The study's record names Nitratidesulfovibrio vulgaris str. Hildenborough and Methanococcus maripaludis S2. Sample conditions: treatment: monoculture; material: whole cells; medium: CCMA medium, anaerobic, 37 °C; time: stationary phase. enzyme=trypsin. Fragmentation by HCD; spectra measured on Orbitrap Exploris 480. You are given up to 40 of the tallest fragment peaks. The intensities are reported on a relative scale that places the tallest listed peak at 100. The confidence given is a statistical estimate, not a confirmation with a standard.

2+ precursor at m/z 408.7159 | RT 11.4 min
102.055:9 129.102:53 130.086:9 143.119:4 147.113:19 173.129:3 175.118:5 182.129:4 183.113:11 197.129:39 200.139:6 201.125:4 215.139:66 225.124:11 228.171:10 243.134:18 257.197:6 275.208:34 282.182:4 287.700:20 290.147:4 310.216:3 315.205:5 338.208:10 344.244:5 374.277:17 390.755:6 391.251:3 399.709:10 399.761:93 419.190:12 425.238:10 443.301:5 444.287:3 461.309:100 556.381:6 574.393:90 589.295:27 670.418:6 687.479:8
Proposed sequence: QVGLEDR, probability 90%
Chemical formula: C33H57N11O13
Calculated monoisotopic mass: 815.4137 Da
Precursor error: +4.3 ppm
Explained intensity: 10%
Backbone bonds with an ion: 4 of 6
Observed mass: 815.417 Da
Order not fixed by the main ion series: Q1-V2, G3-L4
Peak identities: 175.118 is y1; 290.147 is y2; 419.190 is y3; 589.295 is y5; 200.139 is a2; 399.709 is precursor-H2O^2+; 102.055 is immonium E